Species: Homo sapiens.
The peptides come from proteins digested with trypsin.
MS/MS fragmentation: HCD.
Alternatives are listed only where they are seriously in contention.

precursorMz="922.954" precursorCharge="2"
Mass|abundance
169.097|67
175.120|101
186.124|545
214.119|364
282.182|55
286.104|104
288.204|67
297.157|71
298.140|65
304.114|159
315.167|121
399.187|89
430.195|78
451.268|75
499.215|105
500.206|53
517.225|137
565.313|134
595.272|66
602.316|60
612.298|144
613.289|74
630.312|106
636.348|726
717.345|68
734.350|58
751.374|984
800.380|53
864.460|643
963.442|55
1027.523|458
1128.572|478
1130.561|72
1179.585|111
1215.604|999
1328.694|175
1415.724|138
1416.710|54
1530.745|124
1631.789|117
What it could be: {"NVTDSLSTYIN[Deamidated]ANYIR": "99%"}
Elemental formula: C80H125N21O29; Intensity explained: 93%; Bond coverage: 14 of 15; Measured neutral mass: 1843.893 Da
Annotation:
* 175.120 = y1
* 186.124 = a2
* 214.119 = b2
* 286.104 = TDS-H2O internal
* 288.204 = y2
* 297.157 = b3-H2O
* 298.140 = b3-NH3
* 304.114 = TDS internal
* 315.167 = b3
* 430.195 = b4
* 451.268 = y3
* 499.215 = b5-H2O
* 517.225 = b5
* 565.313 = y4
* 602.316 = a6
* 612.298 = b6-H2O
* 613.289 = b6-NH3
* 630.312 = b6
* 636.348 = y5
* 717.345 = b7
* 734.350 = y6-NH3
* 751.374 = y6
* 800.380 = b8-H2O
* 864.460 = y7
* 963.442 = b9-H2O
* 1027.523 = y8
* 1128.572 = y9
* 1215.604 = y10
* 1328.694 = y11
* 1415.724 = y12
* 1530.745 = y13
* 1631.789 = y14